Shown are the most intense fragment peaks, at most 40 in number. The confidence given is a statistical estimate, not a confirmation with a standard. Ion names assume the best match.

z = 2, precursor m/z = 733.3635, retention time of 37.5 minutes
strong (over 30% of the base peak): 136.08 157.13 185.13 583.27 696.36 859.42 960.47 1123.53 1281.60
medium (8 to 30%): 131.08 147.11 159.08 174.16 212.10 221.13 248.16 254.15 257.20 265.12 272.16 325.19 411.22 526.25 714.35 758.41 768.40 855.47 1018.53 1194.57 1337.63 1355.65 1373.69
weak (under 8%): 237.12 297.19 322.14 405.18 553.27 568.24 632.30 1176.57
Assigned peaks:
248.16	y2 +TK
411.22	y3 +Y
526.25	y4 +D
583.27	y5 +G
696.36	y6 +L
859.42	y7 +Y
960.47	y8 +T
1123.53	y9 +Y
1194.57	y10 +A
1281.60	y11 +S
185.13	b2 +LA
272.16	b3 +S
553.27	y9-H2O^2
1176.57	y10-H2O
632.30	y11-H2O^2
254.15	b3-H2O
325.19	b4-H2O
157.13	a2
131.08	internal AS-CO
159.08	internal AS
237.12	internal YT-CO
265.12	internal YT
322.14	internal SAY
136.08	immonium Y
Plausible peptides:
- LASAYTYLGDYTK - 0.99
PTMs: none
Precursor mass error: -0.8 ppm
Explained intensity: 80%
Bond coverage: 10 of 12
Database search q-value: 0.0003
Precursor neutral mass: 1464.712 Da
Order not shown by the fragments: L1-A2, T12-K13

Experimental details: The digesting enzyme was trypsin.